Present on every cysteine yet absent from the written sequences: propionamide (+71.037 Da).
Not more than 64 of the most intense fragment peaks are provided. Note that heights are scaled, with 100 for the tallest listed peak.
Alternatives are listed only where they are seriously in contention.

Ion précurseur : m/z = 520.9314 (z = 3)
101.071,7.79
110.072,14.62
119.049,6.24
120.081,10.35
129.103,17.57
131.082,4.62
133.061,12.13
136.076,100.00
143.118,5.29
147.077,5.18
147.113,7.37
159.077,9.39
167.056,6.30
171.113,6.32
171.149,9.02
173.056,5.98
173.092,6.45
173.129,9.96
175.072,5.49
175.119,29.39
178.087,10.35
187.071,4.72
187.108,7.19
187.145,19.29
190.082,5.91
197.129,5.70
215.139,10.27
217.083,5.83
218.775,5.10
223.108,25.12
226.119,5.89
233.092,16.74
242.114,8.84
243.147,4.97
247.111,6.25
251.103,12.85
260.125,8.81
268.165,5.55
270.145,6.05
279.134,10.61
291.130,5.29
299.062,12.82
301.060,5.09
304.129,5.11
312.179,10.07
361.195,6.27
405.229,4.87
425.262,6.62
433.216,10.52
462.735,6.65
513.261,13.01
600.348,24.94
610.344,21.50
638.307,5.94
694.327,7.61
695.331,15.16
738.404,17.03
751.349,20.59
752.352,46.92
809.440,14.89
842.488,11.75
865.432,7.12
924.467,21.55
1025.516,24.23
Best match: YSATITN(deam)AQGQIHR - 99%
Elemental formula: C66H105N21O23 | Monoisotopic mass: 1559.7692 Da | Explained intensity: 61% | Measured neutral mass: 1559.772 Da | Residues whose order the peaks leave open: Y1-S2, A3-I5, G10-Q11
Fragment ions: immonium Q 101.071, immonium H 110.072, int(SA-CO) 131.082, immonium Y 136.076, int(SA) 159.077, int(AT) 173.092, y1+ 175.119, int(N(deam)A) 187.071, int(TI-CO) 187.145, int(TI-H2O) 197.129, int(TI) 215.139, int(TN(deam)) 217.083, a2+ 223.108, b2-H2O+ 233.092, int(SAT-H2O) 242.114, b2+ 251.103, int(SAT) 260.125, b3-H2O+ 304.129, y2+ 312.179, y6-NH3++ 361.195, y3+ 425.262, y8++ 462.735, y9++ 513.261, y5+ 610.344, y6+ 738.404, b7+ 752.352, y7+ 809.440, y8+ 924.467, y9+ 1025.516

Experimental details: The proteins had been digested by trypsin. The spectra were recorded on Q Exactive.